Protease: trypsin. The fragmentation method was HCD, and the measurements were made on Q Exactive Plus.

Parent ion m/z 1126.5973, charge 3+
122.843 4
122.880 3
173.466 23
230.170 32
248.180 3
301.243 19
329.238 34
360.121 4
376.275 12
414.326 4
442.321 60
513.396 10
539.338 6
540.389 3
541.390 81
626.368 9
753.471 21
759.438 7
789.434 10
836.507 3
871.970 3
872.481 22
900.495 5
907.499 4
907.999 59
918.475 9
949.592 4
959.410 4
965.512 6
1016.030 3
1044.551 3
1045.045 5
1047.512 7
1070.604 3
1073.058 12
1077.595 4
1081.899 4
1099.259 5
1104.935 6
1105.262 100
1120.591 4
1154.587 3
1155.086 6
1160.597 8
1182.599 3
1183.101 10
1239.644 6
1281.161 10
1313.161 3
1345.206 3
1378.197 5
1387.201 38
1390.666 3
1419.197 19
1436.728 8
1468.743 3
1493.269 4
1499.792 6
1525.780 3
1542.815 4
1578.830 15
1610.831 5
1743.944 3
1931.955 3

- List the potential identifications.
  [+229.1629]-VIVPDM[+15.9949]LGYGGTDAPEK[+229.1629]LEEYSYK[+229.1629]
Probability correct: 0.99

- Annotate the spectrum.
  1105.262  precursor-CH4SO^3
541.390  b3
442.321  b2
907.999  y11^2
1387.201  y21-CH4SO^2
329.238  b1
230.170  whole tag
872.481  y10^2
753.471  b5
1419.197  y21^2
301.243  a1
376.275  y1
1073.058  y15^2
1183.101  y17^2
1281.161  y19-CH4SO^2
789.434  y4
513.396  a3
626.368  y3
918.475  y5
1160.597  y7
1436.728  y22-CH4SO^2
759.438  y8^2
1047.512  y6
539.338  y2
1155.086  y16^2 isotope
965.512  y12^2
1499.792  b13-CH4SO
1239.644  y18^2
1045.045  y14^2 isotope
900.495  b6
1120.591  precursor-H2O^3
360.121  int. PDM[+15.9949]
414.326  a2
949.592  b7-CH4SO
1044.551  y14^2
836.507  b6-CH4SO
1154.587  y16^2
1468.743  y22^2
1016.030  y13^2
1070.604  b8
1313.161  y19^2
1743.944  y10

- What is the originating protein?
  AB hydrolase-1 domain-containing protein (CTHT_0024670, G0S5L4, Chaetomium thermophilum), residues 135 to 158.

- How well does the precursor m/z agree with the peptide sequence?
  Against the calculated m/z of 1126.5980, the error is -0.6 ppm.

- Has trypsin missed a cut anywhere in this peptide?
  Yes; the enzyme missed 1, after K17.

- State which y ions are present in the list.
  y1, y2, y3, y4, y5, y6, y7, y8, y10, y11, y12, y13, y14, y15, y16, y17, y18, y19, y21 and y22.